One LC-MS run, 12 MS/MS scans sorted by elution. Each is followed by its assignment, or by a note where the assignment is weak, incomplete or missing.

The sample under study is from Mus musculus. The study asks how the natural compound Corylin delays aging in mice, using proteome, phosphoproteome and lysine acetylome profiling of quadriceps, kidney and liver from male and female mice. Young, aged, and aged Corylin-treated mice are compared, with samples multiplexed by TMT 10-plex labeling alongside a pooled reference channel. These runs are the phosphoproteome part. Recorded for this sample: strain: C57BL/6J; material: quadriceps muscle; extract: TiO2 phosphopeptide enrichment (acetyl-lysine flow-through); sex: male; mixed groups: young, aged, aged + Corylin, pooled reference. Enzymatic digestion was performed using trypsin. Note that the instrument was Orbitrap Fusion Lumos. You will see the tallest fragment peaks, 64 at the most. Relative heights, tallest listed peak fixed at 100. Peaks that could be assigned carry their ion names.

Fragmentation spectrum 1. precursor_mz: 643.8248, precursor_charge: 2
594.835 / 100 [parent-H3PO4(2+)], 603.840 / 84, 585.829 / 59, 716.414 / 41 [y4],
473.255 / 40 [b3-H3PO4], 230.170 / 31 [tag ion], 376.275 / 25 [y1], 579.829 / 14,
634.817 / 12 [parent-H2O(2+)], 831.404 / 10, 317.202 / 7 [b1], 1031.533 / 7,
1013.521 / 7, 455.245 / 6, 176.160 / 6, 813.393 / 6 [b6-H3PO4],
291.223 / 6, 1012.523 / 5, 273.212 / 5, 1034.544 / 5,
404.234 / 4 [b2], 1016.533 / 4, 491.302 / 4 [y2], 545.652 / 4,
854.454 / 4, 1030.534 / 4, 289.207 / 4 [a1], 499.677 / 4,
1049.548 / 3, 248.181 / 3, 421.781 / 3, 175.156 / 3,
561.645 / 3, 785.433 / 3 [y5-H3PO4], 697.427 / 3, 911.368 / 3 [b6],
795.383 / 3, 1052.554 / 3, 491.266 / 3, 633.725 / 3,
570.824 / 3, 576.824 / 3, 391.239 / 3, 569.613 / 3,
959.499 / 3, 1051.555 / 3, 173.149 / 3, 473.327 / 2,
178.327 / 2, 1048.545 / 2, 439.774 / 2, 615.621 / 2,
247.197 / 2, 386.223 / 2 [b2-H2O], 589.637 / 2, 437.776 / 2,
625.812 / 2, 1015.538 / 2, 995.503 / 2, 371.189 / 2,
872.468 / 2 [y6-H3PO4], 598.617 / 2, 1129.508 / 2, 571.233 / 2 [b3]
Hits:
#1 (tmt)-SSS(ph)PQDK(tmt) (98%)

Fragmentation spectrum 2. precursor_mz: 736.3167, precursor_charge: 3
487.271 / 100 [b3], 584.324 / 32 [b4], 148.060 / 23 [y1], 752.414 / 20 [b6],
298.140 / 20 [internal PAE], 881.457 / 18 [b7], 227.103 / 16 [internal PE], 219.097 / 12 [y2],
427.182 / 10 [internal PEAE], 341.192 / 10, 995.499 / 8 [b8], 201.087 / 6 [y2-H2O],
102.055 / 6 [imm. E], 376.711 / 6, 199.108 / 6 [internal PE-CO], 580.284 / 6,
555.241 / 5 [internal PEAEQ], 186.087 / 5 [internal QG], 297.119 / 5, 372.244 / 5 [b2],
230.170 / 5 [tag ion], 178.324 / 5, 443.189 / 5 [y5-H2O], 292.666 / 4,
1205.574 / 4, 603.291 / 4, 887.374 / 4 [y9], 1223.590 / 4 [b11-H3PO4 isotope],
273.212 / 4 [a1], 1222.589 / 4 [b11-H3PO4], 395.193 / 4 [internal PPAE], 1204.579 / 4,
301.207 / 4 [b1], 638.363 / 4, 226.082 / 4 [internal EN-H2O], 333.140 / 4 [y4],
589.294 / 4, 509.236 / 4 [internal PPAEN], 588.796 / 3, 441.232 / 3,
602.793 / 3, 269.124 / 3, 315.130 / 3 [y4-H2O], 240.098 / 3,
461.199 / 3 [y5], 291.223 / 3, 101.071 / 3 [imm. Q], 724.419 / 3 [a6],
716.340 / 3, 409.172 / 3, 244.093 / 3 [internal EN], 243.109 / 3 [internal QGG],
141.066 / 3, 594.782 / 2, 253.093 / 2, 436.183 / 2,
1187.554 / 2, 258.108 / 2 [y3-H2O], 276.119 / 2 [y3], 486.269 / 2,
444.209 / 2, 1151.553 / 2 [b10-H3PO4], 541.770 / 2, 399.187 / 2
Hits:
#1 (tmt)-AADPPAENSS(ph)APEAEQGGAE (90%)
#2 (tmt)-AADPPAENS(ph)SAPEAEQGGAE (10%)
The doubt is over which residue is modified.

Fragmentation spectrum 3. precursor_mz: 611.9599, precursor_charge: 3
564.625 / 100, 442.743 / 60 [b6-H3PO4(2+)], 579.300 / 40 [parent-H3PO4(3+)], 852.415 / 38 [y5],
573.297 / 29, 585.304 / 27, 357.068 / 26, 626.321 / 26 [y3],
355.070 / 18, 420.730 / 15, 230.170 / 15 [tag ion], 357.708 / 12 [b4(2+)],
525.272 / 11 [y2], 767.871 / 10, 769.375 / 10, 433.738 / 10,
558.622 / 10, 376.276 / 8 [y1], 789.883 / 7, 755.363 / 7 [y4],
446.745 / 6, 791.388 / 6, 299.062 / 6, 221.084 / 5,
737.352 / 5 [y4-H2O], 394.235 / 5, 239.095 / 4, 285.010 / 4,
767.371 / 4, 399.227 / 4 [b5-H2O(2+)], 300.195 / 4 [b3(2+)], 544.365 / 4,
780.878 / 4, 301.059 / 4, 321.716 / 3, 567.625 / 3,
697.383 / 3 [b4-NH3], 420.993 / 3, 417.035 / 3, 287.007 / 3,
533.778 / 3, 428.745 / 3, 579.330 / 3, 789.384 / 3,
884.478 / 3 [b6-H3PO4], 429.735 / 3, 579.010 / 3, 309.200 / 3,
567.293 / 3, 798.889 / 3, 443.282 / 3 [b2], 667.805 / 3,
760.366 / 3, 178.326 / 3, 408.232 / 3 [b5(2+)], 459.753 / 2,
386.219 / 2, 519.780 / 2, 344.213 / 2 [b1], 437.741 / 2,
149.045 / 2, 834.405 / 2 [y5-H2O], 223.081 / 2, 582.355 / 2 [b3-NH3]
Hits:
#1 (tmt)-NVRDTS(ph)PETC(mmts)K(tmt) (85%)
#2 (tmt)-NVRDT(ph)SPETC(mmts)K(tmt) (15%)
The doubt is over which residue is modified.

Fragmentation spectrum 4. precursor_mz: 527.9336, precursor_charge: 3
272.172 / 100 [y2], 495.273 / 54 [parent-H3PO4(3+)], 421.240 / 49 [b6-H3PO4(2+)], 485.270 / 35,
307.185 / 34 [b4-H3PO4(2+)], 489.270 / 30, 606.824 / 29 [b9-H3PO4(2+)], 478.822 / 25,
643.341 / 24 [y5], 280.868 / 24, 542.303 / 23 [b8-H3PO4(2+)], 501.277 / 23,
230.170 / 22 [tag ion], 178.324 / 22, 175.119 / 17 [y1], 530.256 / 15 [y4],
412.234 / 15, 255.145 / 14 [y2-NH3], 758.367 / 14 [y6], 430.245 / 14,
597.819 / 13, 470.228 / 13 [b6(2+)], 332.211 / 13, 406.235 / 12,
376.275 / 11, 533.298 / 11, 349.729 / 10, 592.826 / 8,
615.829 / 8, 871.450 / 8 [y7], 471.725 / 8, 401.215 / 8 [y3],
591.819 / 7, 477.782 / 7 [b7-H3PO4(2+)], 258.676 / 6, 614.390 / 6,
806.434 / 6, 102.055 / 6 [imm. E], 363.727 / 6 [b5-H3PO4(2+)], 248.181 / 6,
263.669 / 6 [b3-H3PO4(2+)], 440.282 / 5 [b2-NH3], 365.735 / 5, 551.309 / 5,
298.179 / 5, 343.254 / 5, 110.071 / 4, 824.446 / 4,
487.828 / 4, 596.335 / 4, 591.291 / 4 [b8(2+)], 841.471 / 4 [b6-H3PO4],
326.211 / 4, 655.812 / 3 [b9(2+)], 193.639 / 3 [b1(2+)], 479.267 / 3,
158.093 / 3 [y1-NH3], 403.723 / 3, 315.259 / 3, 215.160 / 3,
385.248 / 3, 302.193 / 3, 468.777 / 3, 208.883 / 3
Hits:
#1 (tmt)-RAS(ph)SLDLEEPR (80%)
#2 (tmt)-RASS(ph)LDLEEPR (15%)
The doubt is over which residue is modified.

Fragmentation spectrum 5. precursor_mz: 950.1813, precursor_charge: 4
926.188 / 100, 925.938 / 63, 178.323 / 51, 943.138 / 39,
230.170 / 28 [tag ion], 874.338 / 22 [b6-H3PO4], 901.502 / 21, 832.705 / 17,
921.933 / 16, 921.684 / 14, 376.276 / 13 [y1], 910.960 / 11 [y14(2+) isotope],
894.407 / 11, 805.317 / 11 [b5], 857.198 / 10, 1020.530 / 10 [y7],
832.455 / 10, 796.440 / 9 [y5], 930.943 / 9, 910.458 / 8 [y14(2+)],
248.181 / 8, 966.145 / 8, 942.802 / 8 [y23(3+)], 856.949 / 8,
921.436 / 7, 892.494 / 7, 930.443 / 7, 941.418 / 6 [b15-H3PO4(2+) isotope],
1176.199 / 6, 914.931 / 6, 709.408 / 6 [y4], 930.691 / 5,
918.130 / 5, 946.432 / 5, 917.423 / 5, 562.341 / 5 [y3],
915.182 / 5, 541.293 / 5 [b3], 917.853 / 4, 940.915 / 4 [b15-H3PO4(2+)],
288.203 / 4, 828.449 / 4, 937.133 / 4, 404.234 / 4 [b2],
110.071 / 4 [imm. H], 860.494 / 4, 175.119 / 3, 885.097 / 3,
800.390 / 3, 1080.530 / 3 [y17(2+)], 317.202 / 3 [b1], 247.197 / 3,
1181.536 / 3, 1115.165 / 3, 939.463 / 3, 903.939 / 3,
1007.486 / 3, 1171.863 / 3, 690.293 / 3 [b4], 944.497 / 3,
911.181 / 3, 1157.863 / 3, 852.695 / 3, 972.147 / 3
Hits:
#1 (tmt)-SSHC(mmts)DS(ph)PPRSQTPQDTNRAEIDSHSFGEK(tmt) (75%)
#2 (tmt)-SSHC(mmts)DSPPRSQT(ph)PQDTNRAEIDSHSFGEK(tmt) (10%)
The doubt is over which residue is modified.

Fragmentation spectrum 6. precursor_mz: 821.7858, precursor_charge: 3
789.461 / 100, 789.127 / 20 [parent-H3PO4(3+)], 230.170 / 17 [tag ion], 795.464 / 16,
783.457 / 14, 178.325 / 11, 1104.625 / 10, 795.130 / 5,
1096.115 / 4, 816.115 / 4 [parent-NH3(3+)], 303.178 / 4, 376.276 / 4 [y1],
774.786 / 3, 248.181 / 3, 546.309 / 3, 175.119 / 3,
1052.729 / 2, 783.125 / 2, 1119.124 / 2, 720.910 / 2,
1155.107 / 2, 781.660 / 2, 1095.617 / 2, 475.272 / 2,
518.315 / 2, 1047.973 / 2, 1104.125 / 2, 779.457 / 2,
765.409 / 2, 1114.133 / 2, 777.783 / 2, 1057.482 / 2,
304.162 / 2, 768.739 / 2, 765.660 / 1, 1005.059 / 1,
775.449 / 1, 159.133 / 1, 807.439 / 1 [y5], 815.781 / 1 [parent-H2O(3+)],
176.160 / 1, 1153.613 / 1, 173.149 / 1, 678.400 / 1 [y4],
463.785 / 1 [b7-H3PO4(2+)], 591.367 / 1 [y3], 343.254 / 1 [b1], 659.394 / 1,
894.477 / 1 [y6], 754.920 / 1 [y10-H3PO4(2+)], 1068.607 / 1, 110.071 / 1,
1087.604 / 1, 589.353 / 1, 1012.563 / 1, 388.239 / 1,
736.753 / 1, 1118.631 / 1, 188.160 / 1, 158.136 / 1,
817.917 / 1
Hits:
#1 (tmt)-LSSLRAS(ph)TSK(tmt)SESSQK(tmt) (60%)
#2 (tmt)-LS(ph)SLRASTSK(tmt)SESSQK(tmt) (10%)
#3 (tmt)-LSS(ph)LRASTSK(tmt)SESSQK(tmt) (10%)
The doubt is over which residue is modified.

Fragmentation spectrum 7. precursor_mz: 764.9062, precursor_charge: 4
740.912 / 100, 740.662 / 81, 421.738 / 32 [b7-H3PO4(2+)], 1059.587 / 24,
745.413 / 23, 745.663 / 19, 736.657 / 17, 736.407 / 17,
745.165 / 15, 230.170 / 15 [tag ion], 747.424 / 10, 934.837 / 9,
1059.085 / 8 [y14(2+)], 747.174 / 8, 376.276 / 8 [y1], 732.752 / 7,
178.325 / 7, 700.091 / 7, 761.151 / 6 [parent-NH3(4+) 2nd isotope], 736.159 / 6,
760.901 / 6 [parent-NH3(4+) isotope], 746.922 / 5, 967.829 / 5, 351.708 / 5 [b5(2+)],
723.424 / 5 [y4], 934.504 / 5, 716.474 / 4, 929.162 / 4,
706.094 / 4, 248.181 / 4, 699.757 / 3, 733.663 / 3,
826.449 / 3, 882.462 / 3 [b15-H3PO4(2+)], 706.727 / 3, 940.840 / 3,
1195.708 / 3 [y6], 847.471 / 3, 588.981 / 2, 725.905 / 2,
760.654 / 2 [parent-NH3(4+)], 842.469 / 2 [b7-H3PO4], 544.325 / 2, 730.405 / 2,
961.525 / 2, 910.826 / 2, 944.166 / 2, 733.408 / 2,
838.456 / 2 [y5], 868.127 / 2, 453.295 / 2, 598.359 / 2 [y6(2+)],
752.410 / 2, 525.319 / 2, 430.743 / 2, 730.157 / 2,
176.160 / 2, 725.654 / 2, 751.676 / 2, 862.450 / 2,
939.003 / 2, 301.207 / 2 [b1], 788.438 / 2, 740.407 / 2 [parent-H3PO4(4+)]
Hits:
#1 (tmt)-ASSARAS(ph)PVVEERPDK(tmt)DFAEK(tmt) (85%)

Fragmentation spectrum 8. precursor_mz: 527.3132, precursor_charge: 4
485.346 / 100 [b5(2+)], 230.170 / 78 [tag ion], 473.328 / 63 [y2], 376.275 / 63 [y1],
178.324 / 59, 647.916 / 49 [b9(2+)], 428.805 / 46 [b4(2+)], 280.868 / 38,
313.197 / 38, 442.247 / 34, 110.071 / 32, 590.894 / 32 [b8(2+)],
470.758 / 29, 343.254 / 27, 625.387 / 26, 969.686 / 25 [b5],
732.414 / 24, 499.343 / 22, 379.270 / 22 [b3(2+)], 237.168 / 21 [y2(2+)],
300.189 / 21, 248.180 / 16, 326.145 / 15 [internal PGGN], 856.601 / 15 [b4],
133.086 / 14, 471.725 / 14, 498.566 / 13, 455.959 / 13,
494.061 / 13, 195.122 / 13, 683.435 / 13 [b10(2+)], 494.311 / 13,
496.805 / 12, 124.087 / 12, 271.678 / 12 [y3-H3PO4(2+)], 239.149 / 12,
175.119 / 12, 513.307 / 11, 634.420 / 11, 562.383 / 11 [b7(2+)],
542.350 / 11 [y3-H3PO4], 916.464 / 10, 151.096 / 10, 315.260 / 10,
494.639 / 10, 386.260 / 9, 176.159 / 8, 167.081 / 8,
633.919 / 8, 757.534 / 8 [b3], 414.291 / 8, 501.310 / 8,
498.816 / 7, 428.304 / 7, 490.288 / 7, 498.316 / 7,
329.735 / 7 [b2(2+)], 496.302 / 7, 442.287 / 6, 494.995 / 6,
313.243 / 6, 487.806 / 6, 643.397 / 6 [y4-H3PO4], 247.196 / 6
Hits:
#1 (tmt)-K(tmt)AVVLPGGNATS(ph)PK(tmt) (98%)

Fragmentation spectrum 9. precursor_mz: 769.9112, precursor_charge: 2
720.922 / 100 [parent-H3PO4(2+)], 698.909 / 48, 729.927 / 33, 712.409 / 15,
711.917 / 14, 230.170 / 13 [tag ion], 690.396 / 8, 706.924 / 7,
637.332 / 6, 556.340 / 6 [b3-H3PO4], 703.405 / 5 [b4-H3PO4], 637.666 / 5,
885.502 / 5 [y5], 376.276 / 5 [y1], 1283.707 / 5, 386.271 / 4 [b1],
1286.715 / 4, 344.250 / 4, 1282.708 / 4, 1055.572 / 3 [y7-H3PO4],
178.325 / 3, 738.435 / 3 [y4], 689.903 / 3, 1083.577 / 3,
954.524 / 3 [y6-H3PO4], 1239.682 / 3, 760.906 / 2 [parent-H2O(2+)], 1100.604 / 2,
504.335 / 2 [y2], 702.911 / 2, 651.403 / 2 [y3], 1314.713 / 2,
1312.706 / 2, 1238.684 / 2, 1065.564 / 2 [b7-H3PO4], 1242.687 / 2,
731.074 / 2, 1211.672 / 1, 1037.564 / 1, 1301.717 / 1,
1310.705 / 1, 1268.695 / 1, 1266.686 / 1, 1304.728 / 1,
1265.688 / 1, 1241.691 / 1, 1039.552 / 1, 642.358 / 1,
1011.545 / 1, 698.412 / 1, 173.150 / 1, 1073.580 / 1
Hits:
#1 (tmt)-RTS(ph)FSFQK(tmt) (90%)
#2 (tmt)-RT(ph)SFSFQK(tmt) (10%)
The doubt is over which residue is modified.

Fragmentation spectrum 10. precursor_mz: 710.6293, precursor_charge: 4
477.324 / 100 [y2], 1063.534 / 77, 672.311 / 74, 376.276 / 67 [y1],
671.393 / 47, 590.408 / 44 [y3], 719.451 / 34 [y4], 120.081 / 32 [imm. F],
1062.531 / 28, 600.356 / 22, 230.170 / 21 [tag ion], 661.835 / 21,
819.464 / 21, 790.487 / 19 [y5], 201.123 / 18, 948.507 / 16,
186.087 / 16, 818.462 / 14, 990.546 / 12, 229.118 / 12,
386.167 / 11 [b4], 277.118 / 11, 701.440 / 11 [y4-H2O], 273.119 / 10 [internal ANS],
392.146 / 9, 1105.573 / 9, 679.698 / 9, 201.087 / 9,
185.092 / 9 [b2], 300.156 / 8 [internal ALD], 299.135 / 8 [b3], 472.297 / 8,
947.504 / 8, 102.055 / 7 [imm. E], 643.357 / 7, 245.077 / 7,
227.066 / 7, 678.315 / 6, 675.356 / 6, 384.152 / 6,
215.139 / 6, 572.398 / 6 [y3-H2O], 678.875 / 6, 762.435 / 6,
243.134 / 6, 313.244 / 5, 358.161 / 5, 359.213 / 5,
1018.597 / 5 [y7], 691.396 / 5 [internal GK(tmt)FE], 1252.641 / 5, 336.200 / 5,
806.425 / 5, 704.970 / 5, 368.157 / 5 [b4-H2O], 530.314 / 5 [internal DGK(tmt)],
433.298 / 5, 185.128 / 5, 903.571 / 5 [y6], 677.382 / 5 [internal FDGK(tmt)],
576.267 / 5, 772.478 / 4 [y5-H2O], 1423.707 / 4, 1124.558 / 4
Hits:
#1 (ac)-AANSQGNFDGK(tmt)FEALDLAELTK(tmt) (90%)

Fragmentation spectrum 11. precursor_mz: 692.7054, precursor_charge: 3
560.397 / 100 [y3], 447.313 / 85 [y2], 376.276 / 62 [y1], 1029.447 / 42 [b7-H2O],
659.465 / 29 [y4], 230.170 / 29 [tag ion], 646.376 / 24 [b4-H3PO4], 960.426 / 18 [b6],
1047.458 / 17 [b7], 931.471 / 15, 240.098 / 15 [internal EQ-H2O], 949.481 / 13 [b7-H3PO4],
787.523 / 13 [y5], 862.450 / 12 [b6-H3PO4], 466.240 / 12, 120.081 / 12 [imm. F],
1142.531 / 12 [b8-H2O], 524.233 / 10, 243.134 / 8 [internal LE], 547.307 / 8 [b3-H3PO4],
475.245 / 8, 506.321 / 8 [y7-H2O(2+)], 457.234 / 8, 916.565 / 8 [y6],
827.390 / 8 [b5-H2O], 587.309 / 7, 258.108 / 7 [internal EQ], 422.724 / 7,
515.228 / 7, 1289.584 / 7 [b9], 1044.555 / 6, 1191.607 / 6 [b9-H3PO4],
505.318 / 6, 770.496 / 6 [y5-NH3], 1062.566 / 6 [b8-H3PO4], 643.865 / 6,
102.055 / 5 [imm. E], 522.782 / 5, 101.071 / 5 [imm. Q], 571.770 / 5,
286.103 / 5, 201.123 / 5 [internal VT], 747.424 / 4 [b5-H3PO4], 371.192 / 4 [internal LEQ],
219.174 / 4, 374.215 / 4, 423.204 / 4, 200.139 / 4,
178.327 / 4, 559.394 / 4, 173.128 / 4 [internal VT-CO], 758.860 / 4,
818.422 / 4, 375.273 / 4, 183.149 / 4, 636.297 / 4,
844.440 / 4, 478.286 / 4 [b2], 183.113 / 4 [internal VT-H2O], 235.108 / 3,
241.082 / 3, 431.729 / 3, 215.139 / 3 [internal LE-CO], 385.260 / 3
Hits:
#1 (tmt)-FTS(ph)VTDSLEQVLAK(tmt) (95%)

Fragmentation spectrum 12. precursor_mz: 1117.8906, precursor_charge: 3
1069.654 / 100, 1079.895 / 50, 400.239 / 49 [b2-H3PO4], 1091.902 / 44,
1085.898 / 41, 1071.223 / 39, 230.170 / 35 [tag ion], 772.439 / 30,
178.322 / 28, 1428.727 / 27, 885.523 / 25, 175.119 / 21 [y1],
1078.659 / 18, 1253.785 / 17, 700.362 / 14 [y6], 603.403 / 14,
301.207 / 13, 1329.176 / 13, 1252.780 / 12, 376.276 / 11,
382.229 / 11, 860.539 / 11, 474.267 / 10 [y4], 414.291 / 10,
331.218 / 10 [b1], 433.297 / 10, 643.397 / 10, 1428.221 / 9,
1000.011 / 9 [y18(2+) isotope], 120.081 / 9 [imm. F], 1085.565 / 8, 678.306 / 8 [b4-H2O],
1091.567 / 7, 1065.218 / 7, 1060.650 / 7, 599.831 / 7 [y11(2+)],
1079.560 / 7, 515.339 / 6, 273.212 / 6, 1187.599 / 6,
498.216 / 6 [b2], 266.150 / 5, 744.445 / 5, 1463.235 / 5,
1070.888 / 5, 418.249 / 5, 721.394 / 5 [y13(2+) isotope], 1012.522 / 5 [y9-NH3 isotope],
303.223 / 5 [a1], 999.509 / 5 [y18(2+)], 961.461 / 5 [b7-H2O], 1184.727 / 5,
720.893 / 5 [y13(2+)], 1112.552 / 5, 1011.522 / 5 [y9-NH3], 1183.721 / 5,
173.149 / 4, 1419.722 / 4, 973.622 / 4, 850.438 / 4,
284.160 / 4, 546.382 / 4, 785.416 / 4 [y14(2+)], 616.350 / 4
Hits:
#1 (tmt)-TS(ph)PTPSVFVELGEEELEAVTARPEAVER (85%)